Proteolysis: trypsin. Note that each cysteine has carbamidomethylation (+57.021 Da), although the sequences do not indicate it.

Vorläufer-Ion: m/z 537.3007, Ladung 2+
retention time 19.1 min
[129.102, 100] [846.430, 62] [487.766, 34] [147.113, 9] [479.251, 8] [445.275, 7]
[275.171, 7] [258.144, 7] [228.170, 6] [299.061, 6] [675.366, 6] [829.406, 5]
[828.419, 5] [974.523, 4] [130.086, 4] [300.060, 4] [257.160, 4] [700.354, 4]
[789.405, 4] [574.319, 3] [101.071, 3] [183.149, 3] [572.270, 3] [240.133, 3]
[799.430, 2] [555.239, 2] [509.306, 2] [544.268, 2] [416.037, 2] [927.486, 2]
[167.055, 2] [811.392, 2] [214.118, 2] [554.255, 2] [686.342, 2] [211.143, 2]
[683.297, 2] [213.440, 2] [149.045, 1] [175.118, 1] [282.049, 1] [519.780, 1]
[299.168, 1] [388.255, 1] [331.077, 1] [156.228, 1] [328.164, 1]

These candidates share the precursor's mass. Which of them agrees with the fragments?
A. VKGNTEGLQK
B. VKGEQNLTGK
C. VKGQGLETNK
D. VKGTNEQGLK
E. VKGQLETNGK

Answer: A, VKGNTEGLQK.

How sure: 0.99
Explained peaks:
101.071	immonium Q
129.102	y1-H2O
130.086	y1-NH3
147.113	y1
211.143	b2-NH3
228.170	b2
257.160	y2-H2O
258.144	y2-NH3
275.171	y2
388.255	y3
445.275	y4
479.251	y9-NH3^2+
487.766	y9^2+
574.319	y5
675.366	y6
686.342	b7
789.405	y7
799.430	b8
828.419	y8-H2O
829.406	y8-NH3
846.430	y8
927.486	b9
974.523	y9